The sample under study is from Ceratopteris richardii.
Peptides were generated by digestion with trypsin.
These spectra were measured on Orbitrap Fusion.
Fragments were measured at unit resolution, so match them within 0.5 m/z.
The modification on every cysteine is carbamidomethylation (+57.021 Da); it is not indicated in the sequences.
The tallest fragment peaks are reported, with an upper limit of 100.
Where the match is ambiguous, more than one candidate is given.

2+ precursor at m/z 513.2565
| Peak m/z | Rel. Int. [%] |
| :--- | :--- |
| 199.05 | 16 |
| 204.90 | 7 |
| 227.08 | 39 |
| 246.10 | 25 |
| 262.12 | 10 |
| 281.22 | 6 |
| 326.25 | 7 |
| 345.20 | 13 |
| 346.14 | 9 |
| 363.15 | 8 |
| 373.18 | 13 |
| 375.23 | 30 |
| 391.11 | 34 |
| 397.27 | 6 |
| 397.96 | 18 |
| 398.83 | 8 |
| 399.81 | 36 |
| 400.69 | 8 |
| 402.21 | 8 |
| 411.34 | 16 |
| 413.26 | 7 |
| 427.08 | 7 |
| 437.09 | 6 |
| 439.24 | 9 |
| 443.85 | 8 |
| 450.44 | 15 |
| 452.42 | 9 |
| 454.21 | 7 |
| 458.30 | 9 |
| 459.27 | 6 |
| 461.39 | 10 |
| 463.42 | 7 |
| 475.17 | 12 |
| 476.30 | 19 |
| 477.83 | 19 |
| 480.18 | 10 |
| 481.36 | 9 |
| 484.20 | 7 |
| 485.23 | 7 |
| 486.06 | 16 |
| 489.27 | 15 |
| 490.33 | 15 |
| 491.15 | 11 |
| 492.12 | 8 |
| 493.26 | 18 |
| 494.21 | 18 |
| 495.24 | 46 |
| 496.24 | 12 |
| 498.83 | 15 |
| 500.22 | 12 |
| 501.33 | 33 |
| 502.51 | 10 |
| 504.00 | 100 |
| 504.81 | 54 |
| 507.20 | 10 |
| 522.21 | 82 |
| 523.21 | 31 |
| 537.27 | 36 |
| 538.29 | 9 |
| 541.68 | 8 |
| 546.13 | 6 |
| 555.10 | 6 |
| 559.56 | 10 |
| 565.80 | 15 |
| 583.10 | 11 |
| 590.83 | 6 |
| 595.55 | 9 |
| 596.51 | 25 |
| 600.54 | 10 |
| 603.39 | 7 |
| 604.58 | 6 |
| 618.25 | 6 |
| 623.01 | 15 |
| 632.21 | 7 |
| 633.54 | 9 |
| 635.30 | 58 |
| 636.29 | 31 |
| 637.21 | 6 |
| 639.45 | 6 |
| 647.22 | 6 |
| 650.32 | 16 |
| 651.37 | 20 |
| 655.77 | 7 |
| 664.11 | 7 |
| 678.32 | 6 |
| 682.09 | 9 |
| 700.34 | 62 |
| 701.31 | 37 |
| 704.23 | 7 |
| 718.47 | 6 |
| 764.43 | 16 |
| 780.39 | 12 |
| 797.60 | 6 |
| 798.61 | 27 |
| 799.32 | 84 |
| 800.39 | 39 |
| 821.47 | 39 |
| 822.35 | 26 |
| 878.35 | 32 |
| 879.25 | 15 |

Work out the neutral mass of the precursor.
1024.498 Da, which is the difference m/z − 1.00728 multiplied by 2.

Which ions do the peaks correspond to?
y2 at 246.10, y3 at 375.23, y4 at 522.21, y5 at 635.30, y6 at 764.43, y7 at 821.47, y7(2+) at 411.34, y8 at 878.35, b2 at 204.90, b3 at 262.12, b4 at 391.11, b7 at 780.39, y5-NH3 at 618.25, b4-H2O at 373.18, a4 at 363.15, p-H2O(2+) at 504.00, y4 iso1 at 523.21, y5 iso1 at 636.29, y7 iso1 at 822.35, y8 iso1 at 879.25

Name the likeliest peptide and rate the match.
#1 FGGELFEAR 99%

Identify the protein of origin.
homogentisate 1,2-dioxygenase (KP509_01G064800, A0A8T2VH88), residues 304 to 312.